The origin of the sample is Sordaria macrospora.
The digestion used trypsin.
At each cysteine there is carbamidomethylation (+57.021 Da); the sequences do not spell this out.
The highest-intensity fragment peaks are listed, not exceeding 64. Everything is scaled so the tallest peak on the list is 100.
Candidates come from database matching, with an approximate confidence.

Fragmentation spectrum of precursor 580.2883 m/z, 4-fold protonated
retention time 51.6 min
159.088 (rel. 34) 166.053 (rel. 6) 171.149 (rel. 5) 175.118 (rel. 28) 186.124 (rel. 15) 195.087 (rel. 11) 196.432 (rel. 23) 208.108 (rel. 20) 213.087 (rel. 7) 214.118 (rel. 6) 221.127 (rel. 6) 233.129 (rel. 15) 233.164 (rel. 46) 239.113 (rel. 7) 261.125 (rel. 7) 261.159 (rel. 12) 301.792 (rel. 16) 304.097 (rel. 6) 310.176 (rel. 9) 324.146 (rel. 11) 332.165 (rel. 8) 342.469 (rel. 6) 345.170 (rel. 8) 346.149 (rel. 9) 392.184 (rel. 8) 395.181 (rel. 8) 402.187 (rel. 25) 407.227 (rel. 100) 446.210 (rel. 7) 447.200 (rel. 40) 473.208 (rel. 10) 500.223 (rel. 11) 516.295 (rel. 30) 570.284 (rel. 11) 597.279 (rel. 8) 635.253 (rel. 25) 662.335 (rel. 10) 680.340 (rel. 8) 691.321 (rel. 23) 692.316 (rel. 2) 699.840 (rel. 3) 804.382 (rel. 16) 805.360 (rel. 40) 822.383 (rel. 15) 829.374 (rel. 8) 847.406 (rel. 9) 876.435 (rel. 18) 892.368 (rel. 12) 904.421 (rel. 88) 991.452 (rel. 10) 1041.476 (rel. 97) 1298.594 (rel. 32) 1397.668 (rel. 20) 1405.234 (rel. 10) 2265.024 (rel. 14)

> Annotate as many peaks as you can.
310.176 is y2 +YK, 407.227 is y3 +P, 570.284 is y4 +Y, 847.406 is y6 +NY, 904.421 is y7 +G, 1041.476 is y8 +H, 1298.594 is y10 +AW, 1397.668 is y11 +V, 822.383 is b7, 208.108 is b2-H2O, 345.170 is b3-H2O, 346.149 is b3-NH3, 446.210 is b4-H2O, 447.200 is b4-NH3, 691.321 is b6-NH3, 804.382 is b7-H2O, 805.360 is b7-NH3, 186.124 is internal-NV-CO, 195.087 is internal-HG, 214.118 is internal-NV, 233.129 is internal-YP-CO, 239.113 is internal-HT, 261.125 is internal-YP, 324.146 is internal-WH, 395.181 is internal-AWH

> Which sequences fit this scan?
QPHTPFNVVAWHGNYYPYK, probability 90%

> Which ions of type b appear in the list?
b7.

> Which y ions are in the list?
y2, y3, y4, y6, y7, y8, y10 and y11.

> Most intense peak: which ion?
m/z 407.227 is identified as y3, representing the last 3 residues (PYK), charge 1+.